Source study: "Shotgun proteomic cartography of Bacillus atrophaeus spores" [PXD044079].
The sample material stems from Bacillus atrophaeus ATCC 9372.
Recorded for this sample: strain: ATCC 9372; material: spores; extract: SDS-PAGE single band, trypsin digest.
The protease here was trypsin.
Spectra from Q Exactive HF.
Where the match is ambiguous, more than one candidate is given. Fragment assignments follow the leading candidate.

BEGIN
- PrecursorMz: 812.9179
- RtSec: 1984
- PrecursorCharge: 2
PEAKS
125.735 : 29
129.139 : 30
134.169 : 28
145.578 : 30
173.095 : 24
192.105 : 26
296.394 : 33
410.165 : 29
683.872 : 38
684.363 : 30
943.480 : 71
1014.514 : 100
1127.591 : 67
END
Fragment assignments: 943.48: y9, 1014.51: y10 +A, 1127.59: y11 +L, 683.87: y14++ +PAA, 410.17: b5-NH3
Peptide call: GSNPAALAGPNTPSDKK
Confidence in the match: 90%
Lower-ranked matches: nothing close
Molecular formula: C68H113N21O25
Monoisotopic mass: 1623.8216 Da
Mass error: -0.2 ppm
Explained intensity: 57%
Bond coverage: 4 of 16
Source protein: Peptidoglycan glycosyltransferase (Penicillin-binding proteins 1A and 1B) (BATR1942_09020, A0ABN3ZBA4)
Species: Bacillus atrophaeus
Observed mass: 1623.821 Da